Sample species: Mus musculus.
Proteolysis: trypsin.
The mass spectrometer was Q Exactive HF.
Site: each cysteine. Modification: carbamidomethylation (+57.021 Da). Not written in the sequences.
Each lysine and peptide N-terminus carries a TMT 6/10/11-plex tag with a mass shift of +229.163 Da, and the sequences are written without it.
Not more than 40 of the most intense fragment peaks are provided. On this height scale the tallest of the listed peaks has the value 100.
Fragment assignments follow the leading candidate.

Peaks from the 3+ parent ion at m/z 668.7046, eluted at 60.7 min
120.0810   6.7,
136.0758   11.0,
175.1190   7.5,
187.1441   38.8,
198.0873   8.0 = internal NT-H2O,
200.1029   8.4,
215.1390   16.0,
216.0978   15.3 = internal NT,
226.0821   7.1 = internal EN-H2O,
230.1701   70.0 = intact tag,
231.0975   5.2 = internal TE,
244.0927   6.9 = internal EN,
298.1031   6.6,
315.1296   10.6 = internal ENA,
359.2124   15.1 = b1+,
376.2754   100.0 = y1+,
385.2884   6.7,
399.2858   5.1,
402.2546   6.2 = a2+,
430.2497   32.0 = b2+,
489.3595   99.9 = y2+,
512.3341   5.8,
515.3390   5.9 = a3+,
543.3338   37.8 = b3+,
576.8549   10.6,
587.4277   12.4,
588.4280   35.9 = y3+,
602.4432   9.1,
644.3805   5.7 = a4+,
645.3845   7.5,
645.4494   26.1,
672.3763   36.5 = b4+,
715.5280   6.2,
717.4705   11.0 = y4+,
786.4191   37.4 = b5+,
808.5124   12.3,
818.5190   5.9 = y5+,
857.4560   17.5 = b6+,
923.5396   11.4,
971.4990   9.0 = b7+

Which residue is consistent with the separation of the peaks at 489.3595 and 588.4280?
The gap equals 99.0685 and corresponds to valine (V), which has a residue mass of 99.0684.

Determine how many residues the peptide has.
Its length is 14 residues.

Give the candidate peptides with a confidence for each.
EALENANTNTEVLK
Confidence: 99%

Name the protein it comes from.
Charged multivesicular body protein 4b (Chmp4b, Q9D8B3), residues 94 to 107.

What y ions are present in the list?
y1, y2, y3, y4 and y5.

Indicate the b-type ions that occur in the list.
b1, b2, b3, b4, b5, b6 and b7.